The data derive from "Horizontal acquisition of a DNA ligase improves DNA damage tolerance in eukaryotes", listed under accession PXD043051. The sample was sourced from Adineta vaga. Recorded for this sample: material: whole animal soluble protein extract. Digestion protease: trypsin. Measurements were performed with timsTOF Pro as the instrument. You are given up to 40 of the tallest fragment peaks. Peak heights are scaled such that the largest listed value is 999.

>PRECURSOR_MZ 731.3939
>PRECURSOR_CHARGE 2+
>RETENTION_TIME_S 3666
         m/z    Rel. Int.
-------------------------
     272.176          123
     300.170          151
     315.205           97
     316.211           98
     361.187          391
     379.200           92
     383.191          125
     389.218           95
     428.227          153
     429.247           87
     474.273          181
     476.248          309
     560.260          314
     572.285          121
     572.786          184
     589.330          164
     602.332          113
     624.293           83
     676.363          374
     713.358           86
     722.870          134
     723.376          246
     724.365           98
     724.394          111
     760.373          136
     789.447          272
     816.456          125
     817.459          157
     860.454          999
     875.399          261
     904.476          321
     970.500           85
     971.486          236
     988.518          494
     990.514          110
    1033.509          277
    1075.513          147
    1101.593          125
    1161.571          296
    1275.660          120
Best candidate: VNFIQPGEVVTMK (very likely)
Mods: none | Theoretical neutral mass: 1460.7697 Da | Precursor mass error: +2.4 ppm | Bond coverage: 4 of 12 | Measured neutral mass: 1460.773 Da | Stretches of unproven order: V1-F3, P6-V10, T11-K13
Labelled peaks: {"379.200": "y3", "860.454": "y8", "988.518": "y9", "1101.593": "y10", "361.187": "b3", "474.273": "b4", "602.332": "b5", "970.500": "y9-H2O", "971.486": "y9-NH3", "722.870": "p-NH3(2+)", "383.191": "PGEV internal", "389.218": "FIQ internal"}